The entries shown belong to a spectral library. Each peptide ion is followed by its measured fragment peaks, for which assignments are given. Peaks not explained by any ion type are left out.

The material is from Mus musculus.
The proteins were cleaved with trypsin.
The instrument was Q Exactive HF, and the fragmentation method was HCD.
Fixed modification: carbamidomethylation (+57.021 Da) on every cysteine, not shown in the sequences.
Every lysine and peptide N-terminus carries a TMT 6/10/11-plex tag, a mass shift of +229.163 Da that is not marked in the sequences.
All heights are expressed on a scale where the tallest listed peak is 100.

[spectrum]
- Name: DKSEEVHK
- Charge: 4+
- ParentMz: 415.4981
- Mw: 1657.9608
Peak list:
102.0553  12 [Imm-E];
110.0715  100 [Imm-H];
230.1701  47 [cleaved tag];
237.1344  3 [VH internal];
257.1707  49 [y2++];
306.7047  4 [y3++];
345.1967  8 [b1];
351.7306  4 [b2++];
359.2487  3 [y1-NH3];
362.2227  2 [y4-H2O++];
376.2754  89 [y1];
386.2417  5 [b3-H2O++];
395.2470  11 [b3++];
450.7624  3 [b4-H2O++];
459.7680  56 [b4++];
495.3235  2 [y2-H2O];
513.3345  34 [y2];
515.2845  2 [b5-H2O++];
524.2894  67 [b5++];
573.8237  6 [b6++];
612.4030  3 [y3];
703.3823  2 [KSEE internal];
1019.5770  2 [a5];
1047.5718  3 [b5]
Assignment confidence: 0.99

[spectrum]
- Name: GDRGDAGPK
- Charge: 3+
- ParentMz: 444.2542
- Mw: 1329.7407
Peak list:
112.0872  6 [Imm-R-NH3];
155.0815  7 [GP internal];
173.0558  6 [GD internal];
230.1701  77 [cleaved tag];
237.1678  41 [y2++];
279.6633  8 [b3++];
287.1914  6 [b1];
329.1572  6 [DRG internal];
365.6873  100 [b5++];
376.2753  70 [y1];
402.2185  35 [b2];
429.7167  8 [b7++];
465.2717  9 [y7++];
473.3283  62 [y2];
478.2439  9 [b8++];
530.3497  48 [y3];
541.2928  9 [b3-NH3];
598.3147  17 [b4-NH3];
601.3866  57 [y4];
713.3418  71 [b5-NH3];
716.4149  6 [y5];
730.3687  12 [b5];
773.4341  8 [y6];
784.3788  8 [b6-NH3];
841.3988  16 [b7-NH3];
858.4255  8 [b7]
Assignment confidence: 0.99

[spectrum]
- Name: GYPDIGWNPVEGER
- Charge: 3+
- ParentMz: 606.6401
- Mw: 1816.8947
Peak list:
102.0553  2 [Imm-E];
112.0873  2 [Imm-R-NH3];
158.0925  6 [y1-NH3];
159.0917  86 [Imm-W];
169.1335  15 [PV-CO internal];
175.1190  19 [y1];
187.0714  3 [EG internal];
197.1285  6 [PV internal];
213.0870  4 [PD internal];
216.1132  8 [GW-CO internal];
230.1702  6 [cleaved tag];
244.1080  7 [GW internal];
287.1915  12 [b1];
301.1293  2 [WN internal];
311.1713  2 [NPV internal];
326.1708  5 [PDI internal];
343.6768  4 [y6++];
344.1563  4 [y3-NH3];
361.1828  21 [y3];
383.1922  2 [PDIG internal];
422.2600  17 [a2];
450.2549  41 [b2];
472.2151  7 [y4-H2O];
473.1991  4 [y4-NH3];
490.2256  16 [y4];
512.2352  2 [PVEGE internal];
589.2940  12 [y5];
662.3345  100 [b4];
668.3364  3 [y6-H2O];
669.3185  5 [y6-NH3];
686.3466  59 [y6];
747.4238  5 [a5];
775.4186  13 [b5];
783.3627  4 [y7-NH3];
800.3896  18 [y7];
804.4445  2 [a6];
832.4399  41 [b6];
986.4693  3 [y8];
990.5250  3 [a7];
1018.5196  2 [b7];
1043.4906  5 [y9]
Assignment confidence: 0.99

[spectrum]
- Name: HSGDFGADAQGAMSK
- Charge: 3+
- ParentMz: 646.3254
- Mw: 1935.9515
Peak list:
101.0714  19 [Imm-Q];
104.0533  9 [Imm-M];
110.0716  5 [Imm-H];
120.0810  40 [Imm-F];
159.0765  10 [AD-CO internal];
186.0874  9 [QG internal];
187.0714  12 [AD internal];
200.1031  6 [AQ internal];
205.0971  5 [FG internal];
230.1703  62 [cleaved tag];
244.0929  8 [GAD internal];
257.1244  10 [AQG internal];
313.6582  43 [b4++];
315.1300  4 [DAQ internal];
339.2342  7 [a1];
367.2291  31 [b1];
376.2758  50 [y1];
387.1926  19 [b5++];
391.1610  8 [DFGA internal];
406.6981  12 [b6-H2O++];
415.7033  93 [b6++];
416.7307  5 [y6-H2O++];
451.2219  13 [b7++];
454.2611  12 [b2];
463.3077  100 [y2];
499.7301  7 [b8-H2O++];
508.7356  74 [b8++];
511.2831  9 [b3];
544.2538  6 [b9++];
594.3483  69 [y3];
626.3096  97 [b4];
636.7932  5 [b11++];
665.3858  25 [y4];
722.4072  73 [y5];
745.3843  7 [a5];
773.3780  19 [b5];
830.3997  38 [b6];
833.4387  14 [y6-NH3];
850.4663  8 [y6];
873.4416  11 [a7];
901.4359  17 [b7];
1016.4634  48 [b8];
1087.5004  13 [b9]
Assignment confidence: 0.99